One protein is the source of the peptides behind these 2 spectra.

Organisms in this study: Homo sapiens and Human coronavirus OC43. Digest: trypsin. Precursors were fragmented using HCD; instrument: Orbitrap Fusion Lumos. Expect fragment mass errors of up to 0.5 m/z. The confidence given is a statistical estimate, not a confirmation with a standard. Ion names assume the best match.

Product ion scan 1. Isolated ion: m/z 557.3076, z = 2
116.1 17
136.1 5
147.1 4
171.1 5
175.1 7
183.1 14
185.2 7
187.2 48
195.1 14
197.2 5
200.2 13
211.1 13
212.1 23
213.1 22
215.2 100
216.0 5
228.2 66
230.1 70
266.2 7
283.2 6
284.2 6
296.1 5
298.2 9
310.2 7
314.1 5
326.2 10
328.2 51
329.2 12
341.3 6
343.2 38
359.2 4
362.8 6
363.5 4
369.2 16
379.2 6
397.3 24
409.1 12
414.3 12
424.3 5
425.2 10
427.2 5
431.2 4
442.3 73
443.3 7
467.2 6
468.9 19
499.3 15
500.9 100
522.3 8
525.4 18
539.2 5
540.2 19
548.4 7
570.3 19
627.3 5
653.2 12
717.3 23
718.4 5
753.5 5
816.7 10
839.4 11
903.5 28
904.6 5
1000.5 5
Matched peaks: y1 (175.1) | y3 (343.2) | y4 (442.3) | y5 (499.3) | y6 (570.3) | y7 (717.3) | y7++ (359.2) | y9 (903.5) | y10 (1000.5) | y10++ (500.9) | b2 (211.1) | b3 (298.2) | b4 (397.3) | y2-H2O (228.2) | y3-NH3 (326.2) | y4-H2O (424.3) | y4-NH3 (425.2) | b4-H2O (379.2) | b8-H2O (753.5) | a2 (183.1) | a4 (369.2) | precursor-H2O++ (548.4) | y4 13C (443.3) | y7 13C (718.4) | y9 13C (904.6)
Best match: LPSVM[+15.9949]AGVPAR (99%)

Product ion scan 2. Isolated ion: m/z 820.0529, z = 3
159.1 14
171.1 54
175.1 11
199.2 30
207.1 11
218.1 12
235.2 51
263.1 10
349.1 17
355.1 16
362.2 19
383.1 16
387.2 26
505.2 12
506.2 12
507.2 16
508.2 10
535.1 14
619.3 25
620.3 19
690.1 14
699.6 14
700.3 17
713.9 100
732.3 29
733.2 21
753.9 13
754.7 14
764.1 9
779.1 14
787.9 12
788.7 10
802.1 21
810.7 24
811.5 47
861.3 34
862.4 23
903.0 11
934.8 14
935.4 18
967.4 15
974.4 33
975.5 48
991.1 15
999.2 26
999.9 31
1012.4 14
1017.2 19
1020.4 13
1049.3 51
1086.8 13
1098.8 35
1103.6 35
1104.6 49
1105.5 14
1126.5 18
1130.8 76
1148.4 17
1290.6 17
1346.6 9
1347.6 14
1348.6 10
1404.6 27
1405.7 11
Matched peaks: y1 (175.1) | y3 (387.2) | y8 (1020.4) | y9 (1148.4) | y12++ (764.1) | y15++ (934.8) | y16++ (999.9) | y17++ (1049.3) | y18++ (1130.8) | b2 (199.2) | b3 (362.2) | y13-H2O++ (811.5) | a2 (171.1)
Best match: VVYVENDIQHLQDM[+15.9949]SHFPDR (99%)

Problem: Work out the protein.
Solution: WD repeat-containing protein 62 (WDR62, O43379, Homo sapiens).